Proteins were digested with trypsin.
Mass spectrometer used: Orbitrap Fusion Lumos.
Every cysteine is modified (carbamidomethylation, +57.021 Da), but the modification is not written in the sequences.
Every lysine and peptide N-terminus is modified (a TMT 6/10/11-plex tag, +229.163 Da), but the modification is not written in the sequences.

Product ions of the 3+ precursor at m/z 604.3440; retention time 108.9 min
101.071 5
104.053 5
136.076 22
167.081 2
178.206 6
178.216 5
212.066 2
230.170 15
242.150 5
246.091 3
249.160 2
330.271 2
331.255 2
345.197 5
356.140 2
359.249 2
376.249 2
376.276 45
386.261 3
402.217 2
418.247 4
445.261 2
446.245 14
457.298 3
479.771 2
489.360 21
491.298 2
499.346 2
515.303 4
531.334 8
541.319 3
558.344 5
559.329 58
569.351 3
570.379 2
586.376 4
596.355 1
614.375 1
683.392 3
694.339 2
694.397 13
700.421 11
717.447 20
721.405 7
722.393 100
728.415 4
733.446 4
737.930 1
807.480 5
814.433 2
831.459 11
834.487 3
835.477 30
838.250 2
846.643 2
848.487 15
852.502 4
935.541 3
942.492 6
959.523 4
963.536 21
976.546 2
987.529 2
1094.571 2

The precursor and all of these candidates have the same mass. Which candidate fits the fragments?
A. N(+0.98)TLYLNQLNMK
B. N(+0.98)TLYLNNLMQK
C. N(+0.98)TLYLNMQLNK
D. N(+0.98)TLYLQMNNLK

D = N(+0.98)TLYLQMNNLK.

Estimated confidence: confident, 99%
What each peak is:
mz,ion
722.393,b4+
559.329,b3+
376.276,y1+
835.477,b5+
136.076,imm Y
963.536,b6+
489.360,y2+
717.447,y4+
230.170,intact tag
848.487,y5+
446.245,b2+
694.397,a4+
700.421,y4-NH3+
831.459,y5-NH3+
531.334,a3+
242.150,int LQ
807.480,a5+
104.053,imm M
101.071,imm Q
345.197,b1+
959.523,y6-NH3+
586.376,y3-NH3+
418.247,a2+
541.319,b3-H2O+
935.541,a6+
683.392,y9++
246.091,int MN
359.249,y1-NH3+
976.546,y6+
1094.571,b7+